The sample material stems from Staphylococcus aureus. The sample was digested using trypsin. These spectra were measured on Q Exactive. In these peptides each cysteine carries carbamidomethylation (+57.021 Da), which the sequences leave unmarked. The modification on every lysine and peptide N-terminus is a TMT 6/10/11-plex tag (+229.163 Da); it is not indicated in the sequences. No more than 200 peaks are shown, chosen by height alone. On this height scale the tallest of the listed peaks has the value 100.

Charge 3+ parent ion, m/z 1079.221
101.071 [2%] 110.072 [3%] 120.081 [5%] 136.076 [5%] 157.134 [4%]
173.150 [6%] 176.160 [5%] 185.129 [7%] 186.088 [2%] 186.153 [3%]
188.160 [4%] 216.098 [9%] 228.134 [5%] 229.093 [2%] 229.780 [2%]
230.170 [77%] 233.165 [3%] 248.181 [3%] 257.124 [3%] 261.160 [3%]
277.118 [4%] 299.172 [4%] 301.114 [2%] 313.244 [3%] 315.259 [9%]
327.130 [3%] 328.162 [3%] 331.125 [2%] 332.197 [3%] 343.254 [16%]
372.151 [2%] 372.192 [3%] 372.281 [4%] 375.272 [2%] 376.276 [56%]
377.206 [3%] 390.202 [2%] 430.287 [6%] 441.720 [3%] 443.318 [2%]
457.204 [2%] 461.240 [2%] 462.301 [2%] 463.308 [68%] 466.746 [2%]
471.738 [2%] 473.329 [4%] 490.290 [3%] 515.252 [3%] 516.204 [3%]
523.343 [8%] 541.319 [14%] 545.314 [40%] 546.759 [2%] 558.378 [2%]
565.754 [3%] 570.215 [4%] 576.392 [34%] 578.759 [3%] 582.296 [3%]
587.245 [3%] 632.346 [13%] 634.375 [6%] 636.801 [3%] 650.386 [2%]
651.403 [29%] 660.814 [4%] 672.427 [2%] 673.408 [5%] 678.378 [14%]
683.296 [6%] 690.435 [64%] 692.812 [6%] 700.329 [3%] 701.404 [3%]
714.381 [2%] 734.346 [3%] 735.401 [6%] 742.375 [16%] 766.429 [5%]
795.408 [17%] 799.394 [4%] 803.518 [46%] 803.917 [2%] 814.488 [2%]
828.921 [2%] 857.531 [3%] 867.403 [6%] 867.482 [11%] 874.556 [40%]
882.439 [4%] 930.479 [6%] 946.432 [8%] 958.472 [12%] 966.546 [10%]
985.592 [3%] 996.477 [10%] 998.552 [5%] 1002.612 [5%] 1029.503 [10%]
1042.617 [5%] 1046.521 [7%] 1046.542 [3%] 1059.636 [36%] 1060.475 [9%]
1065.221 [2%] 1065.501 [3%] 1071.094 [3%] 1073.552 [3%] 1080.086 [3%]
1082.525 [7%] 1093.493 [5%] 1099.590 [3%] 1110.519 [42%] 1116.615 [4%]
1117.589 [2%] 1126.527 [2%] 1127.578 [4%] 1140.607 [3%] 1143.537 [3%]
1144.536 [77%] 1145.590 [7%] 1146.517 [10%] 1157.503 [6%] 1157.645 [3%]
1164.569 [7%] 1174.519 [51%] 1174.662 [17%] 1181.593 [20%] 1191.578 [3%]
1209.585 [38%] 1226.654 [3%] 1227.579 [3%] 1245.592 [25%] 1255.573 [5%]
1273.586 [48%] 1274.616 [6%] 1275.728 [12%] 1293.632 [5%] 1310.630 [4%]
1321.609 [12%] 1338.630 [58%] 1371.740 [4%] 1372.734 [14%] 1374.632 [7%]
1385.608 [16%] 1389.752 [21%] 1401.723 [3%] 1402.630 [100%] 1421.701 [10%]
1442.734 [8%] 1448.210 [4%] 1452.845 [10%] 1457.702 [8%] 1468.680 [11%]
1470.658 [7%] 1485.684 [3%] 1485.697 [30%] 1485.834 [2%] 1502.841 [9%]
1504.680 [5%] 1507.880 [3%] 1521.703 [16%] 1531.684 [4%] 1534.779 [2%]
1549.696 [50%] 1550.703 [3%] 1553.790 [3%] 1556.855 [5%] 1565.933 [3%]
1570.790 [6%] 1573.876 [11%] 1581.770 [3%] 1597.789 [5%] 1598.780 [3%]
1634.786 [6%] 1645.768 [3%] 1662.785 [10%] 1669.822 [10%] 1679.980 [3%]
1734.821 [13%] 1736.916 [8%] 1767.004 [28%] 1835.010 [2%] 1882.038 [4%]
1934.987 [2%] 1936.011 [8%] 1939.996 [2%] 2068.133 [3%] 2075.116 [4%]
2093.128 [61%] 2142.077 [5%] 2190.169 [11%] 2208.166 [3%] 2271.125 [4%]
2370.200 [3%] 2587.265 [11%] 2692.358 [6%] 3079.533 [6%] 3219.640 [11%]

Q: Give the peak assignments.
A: y1 376.28 | y2 463.31 | y3 576.39 | y4 690.44 | y5 803.52 | y6 874.56 | y7 1002.61 | y8 1059.64 | y9 1174.66 | y11 1389.75 | y12 1502.84 | y13 1573.88 | b1 377.21 | b2 490.29 | b4 742.38 | b5 799.39 | b6 946.43 | b7 1060.48 | b8 1174.52 | b9 1273.59 | b10 1402.63 | b11 1549.70 | b12 1662.79 | y3-18 558.38 | y4-18 672.43 | y4-17 673.41 | y6-17 857.53 | y7-17 985.59 | y8-17 1042.62 | y9-17 1157.65 | y11-18 1371.74 | y11-17 1372.73 | y13-17 1556.86 | b3-64 541.32 | b4-64 678.38 | b5-64 735.40 | b6-64 882.44 | b7-64 996.48 | b8-64 1110.52 | b8-18^2 578.76 | b9-64 1209.59 | b9-18 1255.57 | b10-64 1338.63 | b10-17 1385.61 | b10-18^2 692.81 | b11-64 1485.70 | b11-18 1531.68 | b12-64 1598.78 | b12-17 1645.77 | b13-64 1669.82 | b24-18^2 1421.70 | a4 714.38 | a8 1146.52 | a9 1245.59 | a10 1374.63 | a11 1521.70 | a12 1634.79 | parent-17^3 1073.55 | int. IA-28 157.13 | int. IA 185.13 | int. GQ 186.09 | int. NT 216.10 | int. IN 228.13 | int. NN 229.09 | int. FI-28 233.17 | int. GQA 257.12 | int. FI 261.16 | int. EF 277.12 | int. AIN 299.17 | int. DGQ 301.11 | int. NNV 328.16 | int. NTD 331.13 | int. FIA 332.20 | int. DGQA 372.15 | int. EFI-18 372.19 | int. EFI 390.20 | int. NNVE 457.20 | int. EFIA 461.24 | immonium Q 101.07 | immonium H 110.07 | immonium F 120.08 | tag ion 230.17 | b11 isotope 1550.70

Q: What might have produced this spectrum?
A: M[+15.9949]IDHGM[+15.9949]NNVEFIAINTDGQALNLSK 90%; else IM[+15.9949]DHGM[+15.9949]NNVEFIAINTDGQALNLSK 5%
The peaks leave doubt about the order of one residue pair.

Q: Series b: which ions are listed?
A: b1, b2, b4, b5, b6, b7, b8, b9, b10, b11 and b12.